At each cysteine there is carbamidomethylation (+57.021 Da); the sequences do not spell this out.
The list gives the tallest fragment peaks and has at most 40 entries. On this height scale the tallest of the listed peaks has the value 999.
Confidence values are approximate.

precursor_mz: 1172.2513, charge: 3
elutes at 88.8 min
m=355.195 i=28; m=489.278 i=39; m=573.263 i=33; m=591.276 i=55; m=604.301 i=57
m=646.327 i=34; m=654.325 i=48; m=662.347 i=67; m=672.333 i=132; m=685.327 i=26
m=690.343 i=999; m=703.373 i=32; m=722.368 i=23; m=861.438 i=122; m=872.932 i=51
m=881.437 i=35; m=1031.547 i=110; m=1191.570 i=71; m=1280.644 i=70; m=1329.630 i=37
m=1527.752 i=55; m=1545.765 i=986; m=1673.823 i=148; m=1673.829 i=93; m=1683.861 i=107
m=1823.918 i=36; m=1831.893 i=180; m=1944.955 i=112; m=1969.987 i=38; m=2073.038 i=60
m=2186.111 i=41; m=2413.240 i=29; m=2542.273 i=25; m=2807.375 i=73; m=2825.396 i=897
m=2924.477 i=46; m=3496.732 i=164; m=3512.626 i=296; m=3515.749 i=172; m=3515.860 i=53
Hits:
#1 FSPSTAVPGEENILQISAQPGSLCGLSAVDQSVR	99%
Modifications: only the fixed ones
Monoisotopic mass: 3513.7410 Da
Precursor mass error: -2.5 ppm
Bond coverage: 17 of 33
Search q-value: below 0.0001
Order taken from the database: F1-A6, P8-E10, N12-I13, P20-L23, G25-L26, S27-A28, Q31-R34
Marked peaks: PGSL internal at 355.195, y4 at 489.278, b6-H2O at 573.263, b6 at 591.276, y5 at 604.301, a7 at 662.347, b7-H2O at 672.333, b7 at 690.343, y6 at 703.373, y8 at 861.438, y17^2+ at 872.932, y10 at 1031.547, y11 at 1191.570, b13 at 1329.630, y15-H2O at 1527.752, y15 at 1545.765, y16 at 1673.829, b16 at 1683.861, b18-H2O at 1823.918, y18 at 1831.893, y19 at 1944.955, b19 at 1969.987, y20 at 2073.038, y21 at 2186.111, y23 at 2413.240, y24 at 2542.273, y27-H2O at 2807.375, y27 at 2825.396, y28 at 2924.477

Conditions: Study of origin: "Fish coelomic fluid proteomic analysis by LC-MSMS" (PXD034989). Digested with trypsin. Instrument used: timsTOF Pro.